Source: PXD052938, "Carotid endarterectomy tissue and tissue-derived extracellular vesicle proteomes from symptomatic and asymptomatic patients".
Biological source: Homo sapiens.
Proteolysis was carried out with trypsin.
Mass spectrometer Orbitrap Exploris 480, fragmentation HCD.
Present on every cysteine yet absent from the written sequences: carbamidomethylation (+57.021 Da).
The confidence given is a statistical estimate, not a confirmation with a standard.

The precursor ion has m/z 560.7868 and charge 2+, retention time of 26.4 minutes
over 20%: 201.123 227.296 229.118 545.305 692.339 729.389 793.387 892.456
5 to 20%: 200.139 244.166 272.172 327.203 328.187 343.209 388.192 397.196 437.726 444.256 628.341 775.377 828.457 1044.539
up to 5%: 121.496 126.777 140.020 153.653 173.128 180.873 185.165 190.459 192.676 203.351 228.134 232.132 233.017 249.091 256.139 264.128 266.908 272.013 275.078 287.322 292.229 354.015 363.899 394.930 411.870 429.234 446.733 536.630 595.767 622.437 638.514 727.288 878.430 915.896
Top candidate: N[+0.9840]LVTM[+15.9949]TTAPR [0.98]
Mods: deamidation on N1 and oxidation on M5; Molecular formula: C46H81N13O17S; Mass error: -0.3 ppm; Bond coverage: 7 of 9; Species: Homo sapiens; Neutral mass: 1119.559 Da
What each peak is:
a2	201.12
b2	229.12
internal TM[+15.9949]	249.09
y2	272.17
b3	328.19
y3	343.21
y7-18^2+	388.19
y7^2+	397.20
b4	429.23
y8-18^2+	437.73
y4	444.26
y8^2+	446.73
y5	545.31
y6-64	628.34
y6	692.34
y7-64	729.39
y7-18	775.38
y7	793.39
y8-64	828.46
y8	892.46